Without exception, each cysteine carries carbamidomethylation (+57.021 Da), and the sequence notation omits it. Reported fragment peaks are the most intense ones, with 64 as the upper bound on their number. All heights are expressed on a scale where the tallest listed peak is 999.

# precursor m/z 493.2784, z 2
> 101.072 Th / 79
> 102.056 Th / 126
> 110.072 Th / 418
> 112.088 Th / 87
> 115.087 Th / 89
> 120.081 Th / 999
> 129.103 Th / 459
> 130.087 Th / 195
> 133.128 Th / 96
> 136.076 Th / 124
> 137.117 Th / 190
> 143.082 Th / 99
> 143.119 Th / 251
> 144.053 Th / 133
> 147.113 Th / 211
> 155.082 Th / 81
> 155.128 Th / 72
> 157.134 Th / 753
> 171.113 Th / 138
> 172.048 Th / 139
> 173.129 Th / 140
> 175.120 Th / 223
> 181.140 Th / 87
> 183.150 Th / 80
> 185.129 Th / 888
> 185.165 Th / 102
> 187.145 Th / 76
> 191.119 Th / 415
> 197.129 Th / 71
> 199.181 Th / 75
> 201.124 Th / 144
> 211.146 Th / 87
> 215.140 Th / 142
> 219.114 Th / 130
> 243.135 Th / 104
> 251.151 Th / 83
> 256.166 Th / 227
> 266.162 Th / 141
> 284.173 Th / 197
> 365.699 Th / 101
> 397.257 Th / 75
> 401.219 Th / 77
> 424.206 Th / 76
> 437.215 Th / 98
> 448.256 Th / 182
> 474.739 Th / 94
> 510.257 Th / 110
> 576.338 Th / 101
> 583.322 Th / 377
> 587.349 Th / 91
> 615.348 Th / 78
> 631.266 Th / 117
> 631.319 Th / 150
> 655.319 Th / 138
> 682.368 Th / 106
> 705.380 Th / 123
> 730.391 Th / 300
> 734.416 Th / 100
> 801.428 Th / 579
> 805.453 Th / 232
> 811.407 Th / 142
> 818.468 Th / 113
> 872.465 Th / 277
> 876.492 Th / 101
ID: LAAFGQ[Deamidated]LHK
Confidence: secure
PTMs: deamidation on Q6 | Formula: C46H72N12O12 | Calculated monoisotopic mass: 984.5393 Da | Precursor mass error: +3.0 ppm | Share of listed intensity explained: 62% | Species: Homo sapiens | Residues the ladder does not order: G5-Q6
Interpreted peaks: imm H = 110.072 | int AA-CO = 115.087 | imm F = 120.081 | y1-H2O+ = 129.103 | y1-NH3+ = 130.087 | int AA = 143.082 | y1+ = 147.113 | a2+ = 157.134 | b2+ = 185.129 | int AF-CO = 191.119 | int Q[Deamidated]L-CO = 215.140 | int AF = 219.114 | int Q[Deamidated]L = 243.135 | int LH = 251.151 | b3+ = 256.166 | y2-H2O+ = 266.162 | y2+ = 284.173 | y6++ = 365.699 | y3+ = 397.257 | y7++ = 401.219 | int GQ[Deamidated]LH = 437.215 | y5+ = 583.322 | y6+ = 730.391 | y7+ = 801.428 | y8+ = 872.465

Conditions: Sample: Homo sapiens. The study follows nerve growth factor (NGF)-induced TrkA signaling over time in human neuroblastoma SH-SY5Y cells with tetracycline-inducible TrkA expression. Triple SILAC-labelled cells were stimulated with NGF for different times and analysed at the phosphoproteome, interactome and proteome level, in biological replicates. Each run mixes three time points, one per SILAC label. Recorded for this sample: strain: SH-SY5Y; material: cells; genotype: tetracycline-inducible TrkA expression, induced; treatment: NGF, unstimulated control (SILAC mix); method: Q Exactive, triple SILAC labelling; extract: TrkA interactome pull-down; silac time points: 0, 5, 10 min. Digest: trypsin. Fragmentation: HCD.